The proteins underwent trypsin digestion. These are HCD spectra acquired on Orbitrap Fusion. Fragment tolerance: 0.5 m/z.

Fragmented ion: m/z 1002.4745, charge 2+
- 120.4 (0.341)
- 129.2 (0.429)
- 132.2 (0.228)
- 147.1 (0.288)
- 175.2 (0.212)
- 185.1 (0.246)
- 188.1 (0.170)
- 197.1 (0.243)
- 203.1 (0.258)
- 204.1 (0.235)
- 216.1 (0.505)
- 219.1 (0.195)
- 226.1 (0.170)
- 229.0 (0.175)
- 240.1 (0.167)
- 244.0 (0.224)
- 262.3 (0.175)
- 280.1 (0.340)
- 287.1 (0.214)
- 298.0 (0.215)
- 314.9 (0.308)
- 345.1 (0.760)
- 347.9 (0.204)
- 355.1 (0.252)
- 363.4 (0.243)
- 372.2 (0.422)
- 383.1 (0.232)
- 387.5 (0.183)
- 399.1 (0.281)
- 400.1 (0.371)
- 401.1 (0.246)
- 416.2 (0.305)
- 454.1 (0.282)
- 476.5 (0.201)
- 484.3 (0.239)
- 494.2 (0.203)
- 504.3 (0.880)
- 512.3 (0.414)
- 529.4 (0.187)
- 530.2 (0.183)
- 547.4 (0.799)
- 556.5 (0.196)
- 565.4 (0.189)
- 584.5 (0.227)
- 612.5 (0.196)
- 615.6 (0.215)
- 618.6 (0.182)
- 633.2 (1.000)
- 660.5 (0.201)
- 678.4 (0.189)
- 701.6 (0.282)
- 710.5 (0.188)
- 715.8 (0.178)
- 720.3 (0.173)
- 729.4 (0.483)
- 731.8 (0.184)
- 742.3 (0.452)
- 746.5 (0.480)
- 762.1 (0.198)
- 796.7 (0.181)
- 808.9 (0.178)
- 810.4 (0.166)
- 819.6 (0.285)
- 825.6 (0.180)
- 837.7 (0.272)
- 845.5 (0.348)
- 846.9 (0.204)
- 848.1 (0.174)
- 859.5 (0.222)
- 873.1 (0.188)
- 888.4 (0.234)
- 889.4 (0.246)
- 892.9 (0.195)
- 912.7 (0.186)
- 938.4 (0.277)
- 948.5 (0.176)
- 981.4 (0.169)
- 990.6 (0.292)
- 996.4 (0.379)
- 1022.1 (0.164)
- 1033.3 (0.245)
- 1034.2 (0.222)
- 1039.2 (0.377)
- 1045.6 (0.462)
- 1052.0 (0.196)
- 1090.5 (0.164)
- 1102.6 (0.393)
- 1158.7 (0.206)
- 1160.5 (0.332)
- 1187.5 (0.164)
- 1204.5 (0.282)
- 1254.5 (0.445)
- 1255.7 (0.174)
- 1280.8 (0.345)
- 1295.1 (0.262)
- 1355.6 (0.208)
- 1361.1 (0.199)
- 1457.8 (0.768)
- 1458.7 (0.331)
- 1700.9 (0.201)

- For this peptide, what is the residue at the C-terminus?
  The residue is lysine (K).

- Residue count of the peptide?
  17 residues in total.

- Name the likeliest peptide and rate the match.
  {"AMTNEPSIDWLLENQDK": 0.99}

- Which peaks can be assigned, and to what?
  - 129.2: y1-H2O+
- 147.1: y1+
- 175.2: a2+
- 185.1: b2-H2O+
- 203.1: b2+
- 262.3: y2+
- 504.3: y4+
- 530.2: b5-NH3+
- 547.4: b5+
- 633.2: y5+
- 729.4: y12++ or y6-NH3+
- 746.5: y6+
- 859.5: y7+
- 1045.6: y8+
- 1160.5: y9+
- 1457.8: y12+
- 1458.7: y12+ isotope
- 1700.9: y14+

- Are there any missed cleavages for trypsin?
  No, none.

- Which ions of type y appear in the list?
  y1, y2, y4, y5, y6, y7, y8, y9, y12 and y14.